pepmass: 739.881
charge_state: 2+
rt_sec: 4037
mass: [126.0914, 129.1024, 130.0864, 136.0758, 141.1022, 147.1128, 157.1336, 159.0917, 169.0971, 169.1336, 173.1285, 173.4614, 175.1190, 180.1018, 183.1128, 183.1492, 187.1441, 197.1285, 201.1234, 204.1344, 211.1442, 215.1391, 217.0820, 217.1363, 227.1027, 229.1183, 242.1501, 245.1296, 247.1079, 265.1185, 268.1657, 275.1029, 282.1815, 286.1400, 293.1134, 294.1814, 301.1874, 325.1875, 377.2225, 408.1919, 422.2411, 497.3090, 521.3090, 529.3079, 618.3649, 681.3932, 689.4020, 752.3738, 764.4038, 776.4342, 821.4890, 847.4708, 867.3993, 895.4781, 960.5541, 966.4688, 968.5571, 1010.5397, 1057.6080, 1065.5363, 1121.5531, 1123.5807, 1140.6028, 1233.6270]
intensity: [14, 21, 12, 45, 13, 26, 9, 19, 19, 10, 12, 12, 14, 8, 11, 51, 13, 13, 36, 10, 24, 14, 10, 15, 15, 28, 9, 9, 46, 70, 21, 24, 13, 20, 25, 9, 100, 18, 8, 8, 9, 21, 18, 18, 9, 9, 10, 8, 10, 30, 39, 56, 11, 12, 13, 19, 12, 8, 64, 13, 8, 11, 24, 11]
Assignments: y1-H2O 129.1024 | y1-NH3 130.0864 | imm. Y 136.0758 | y1 147.1128 | a2 265.1185 | b2-H2O 275.1029 | internal PIA 282.1815 | b2 293.1134 | y3 377.2225 | y10²⁺ 529.3079 | y5 618.3649 | y6 689.4020 | y7 776.4342 | y8 847.4708 | y9 960.5541 | y10 1057.6080
Call: EYEPIASALQMVK
Confidence: very strong, 99%
Alternatives: none in contention
Modifications: none; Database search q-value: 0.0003; Neutral mass: 1477.747 Da

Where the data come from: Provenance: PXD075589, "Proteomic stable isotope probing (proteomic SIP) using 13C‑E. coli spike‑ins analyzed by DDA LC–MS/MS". Benchmarking of proteomic stable isotope probing: peptides from E. coli grown with defined 13C enrichment (2%, 5%, 50%) were spiked into mouse fecal microbiome peptides at 10:1 or 100:1 ratios, in triplicate. The aim was to assess detection and atom% quantification of labeled peptides in a complex community background. Sample details: organism: mouse gut microbiome with Escherichia coli spike-in; material: feces peptides spiked with E. coli peptides; treatment: 13C-labeled E. coli peptide spike-in; dose: 2 atom% 13C. Digestion: trypsin. MS2 spectra: HCD, acquired on Orbitrap Fusion.